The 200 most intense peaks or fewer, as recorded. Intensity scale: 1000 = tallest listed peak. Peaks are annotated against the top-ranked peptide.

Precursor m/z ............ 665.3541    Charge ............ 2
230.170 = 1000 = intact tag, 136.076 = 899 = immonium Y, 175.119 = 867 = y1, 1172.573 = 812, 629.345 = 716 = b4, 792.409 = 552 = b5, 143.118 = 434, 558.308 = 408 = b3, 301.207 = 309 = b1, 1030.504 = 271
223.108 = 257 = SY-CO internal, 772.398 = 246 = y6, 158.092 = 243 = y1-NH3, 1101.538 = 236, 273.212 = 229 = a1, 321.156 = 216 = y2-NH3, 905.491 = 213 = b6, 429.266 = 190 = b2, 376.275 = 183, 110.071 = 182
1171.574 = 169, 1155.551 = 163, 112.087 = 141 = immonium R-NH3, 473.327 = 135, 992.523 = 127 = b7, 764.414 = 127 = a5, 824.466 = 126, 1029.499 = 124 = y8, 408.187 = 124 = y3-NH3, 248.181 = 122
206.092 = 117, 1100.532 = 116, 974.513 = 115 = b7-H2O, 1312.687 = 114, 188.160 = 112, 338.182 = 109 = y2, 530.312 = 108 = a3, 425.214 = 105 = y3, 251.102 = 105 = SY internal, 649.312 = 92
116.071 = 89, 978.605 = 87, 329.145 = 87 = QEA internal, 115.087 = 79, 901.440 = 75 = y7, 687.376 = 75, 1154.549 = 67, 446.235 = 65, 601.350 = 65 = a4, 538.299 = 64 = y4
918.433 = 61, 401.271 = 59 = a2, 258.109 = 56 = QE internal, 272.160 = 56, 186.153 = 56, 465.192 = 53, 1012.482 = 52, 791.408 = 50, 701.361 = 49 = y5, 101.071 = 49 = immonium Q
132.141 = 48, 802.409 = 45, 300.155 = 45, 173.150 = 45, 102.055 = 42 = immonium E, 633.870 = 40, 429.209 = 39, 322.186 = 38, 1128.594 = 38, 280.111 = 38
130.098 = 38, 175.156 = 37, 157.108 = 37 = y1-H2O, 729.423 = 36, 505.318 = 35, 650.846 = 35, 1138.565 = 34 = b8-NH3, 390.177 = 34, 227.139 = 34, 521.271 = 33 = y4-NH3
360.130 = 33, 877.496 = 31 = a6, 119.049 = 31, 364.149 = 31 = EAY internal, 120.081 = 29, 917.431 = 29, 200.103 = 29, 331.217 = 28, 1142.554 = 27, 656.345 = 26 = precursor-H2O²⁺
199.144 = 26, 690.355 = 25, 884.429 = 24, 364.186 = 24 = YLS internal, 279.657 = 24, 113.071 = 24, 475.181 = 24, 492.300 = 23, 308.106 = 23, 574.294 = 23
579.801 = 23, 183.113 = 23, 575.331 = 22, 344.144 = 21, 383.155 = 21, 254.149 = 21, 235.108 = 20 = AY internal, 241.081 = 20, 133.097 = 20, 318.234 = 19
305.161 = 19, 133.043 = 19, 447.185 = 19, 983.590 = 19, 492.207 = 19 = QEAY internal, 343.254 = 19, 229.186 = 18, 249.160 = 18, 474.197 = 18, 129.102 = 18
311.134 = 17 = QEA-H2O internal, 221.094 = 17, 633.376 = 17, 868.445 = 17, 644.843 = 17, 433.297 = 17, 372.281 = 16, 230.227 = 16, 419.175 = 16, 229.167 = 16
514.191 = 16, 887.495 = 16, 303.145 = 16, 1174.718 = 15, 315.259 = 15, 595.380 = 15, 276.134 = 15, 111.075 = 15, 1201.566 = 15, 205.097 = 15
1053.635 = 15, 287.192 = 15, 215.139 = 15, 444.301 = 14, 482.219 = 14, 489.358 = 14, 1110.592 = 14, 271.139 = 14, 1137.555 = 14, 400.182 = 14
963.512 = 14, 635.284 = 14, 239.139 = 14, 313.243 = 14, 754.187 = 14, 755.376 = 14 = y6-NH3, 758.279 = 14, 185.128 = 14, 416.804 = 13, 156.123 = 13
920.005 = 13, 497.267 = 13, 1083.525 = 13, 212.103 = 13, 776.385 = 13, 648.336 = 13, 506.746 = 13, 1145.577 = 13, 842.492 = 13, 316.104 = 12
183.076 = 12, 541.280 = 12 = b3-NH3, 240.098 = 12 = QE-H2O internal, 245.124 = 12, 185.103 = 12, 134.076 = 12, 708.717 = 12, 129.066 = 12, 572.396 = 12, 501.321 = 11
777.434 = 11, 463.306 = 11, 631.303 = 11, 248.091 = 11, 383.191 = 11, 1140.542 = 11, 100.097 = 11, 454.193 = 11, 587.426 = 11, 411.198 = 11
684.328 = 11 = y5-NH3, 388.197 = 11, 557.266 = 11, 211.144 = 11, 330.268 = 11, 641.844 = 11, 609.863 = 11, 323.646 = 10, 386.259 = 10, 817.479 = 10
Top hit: [TMT6plex]-AQEAYLSYR, high, 99%
Formula: C57[13C]4H93N14[15N]O18
Precursor mass error: +0.7 ppm
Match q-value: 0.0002
Neutral mass: 1328.694 Da
Order not shown by the fragments: none

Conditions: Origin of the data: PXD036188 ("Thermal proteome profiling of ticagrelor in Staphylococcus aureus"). The analysed material came from Staphylococcus aureus. Peptides were generated by digestion with trypsin. The mass spectrometer was Q Exactive.